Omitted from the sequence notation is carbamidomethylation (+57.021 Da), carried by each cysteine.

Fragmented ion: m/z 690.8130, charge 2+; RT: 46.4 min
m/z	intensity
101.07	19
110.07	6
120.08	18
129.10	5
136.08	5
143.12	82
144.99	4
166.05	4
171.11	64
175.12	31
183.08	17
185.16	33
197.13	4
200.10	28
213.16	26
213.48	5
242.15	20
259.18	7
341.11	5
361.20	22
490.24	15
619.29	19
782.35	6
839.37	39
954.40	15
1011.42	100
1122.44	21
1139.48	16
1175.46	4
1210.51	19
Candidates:
* GLAQGDGYEEWR (confidence 0.99)
Precursor mass error: +0.6 ppm; Share of listed intensity explained: 79%; Bond coverage: 10 of 11; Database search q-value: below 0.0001; From protein: Glycogen debranching protein GlgX (glgX, A0ACD4B1J9); Measured neutral mass: 1379.611 Da
What each peak is: 101.07: immonium Q, 136.08: immonium Y, 143.12: a2+, 171.11: b2+, 175.12: y1+, 200.10: int(AQ), 242.15: b3+, 361.20: y2+, 490.24: y3+, 619.29: y4+, 782.35: y5+, 839.37: y6+, 954.40: y7+, 1011.42: y8+, 1122.44: y9-NH3+, 1139.48: y9+, 1210.51: y10+

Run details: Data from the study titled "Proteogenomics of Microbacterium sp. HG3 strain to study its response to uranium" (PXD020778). Derived from Microbacterium sp. Recorded for this sample: strain: HG3. Proteolysis was carried out with trypsin. These spectra were measured on Q Exactive HF.